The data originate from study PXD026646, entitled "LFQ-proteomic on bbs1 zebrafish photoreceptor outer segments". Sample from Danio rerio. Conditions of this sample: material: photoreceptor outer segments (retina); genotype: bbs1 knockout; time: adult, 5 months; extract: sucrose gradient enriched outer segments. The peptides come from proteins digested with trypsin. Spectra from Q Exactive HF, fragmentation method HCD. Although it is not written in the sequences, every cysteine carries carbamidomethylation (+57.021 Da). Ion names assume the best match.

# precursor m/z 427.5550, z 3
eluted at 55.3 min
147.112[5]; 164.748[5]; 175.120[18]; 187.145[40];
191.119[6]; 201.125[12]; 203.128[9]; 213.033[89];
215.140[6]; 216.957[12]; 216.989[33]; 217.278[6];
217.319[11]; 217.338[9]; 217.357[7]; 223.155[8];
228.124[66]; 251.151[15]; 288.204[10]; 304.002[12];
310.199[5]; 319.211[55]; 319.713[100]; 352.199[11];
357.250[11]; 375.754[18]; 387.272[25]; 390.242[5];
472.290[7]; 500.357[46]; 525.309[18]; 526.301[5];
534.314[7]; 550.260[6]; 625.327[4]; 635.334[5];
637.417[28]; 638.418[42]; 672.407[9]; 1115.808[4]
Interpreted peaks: 175.120 y1 | 288.204 y2 | 319.211 y5²⁺ | 387.272 y3 | 500.357 y4 | 637.417 y5
Proposed sequence: GGYHDNHIVIR
Est. probability: 0.99
Formula: C56H85N19O16; Intensity explained: 23%; Bond coverage: 5 of 10; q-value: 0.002; Precursor neutral mass: 1279.643 Da; Stretches of unproven order: G1-N6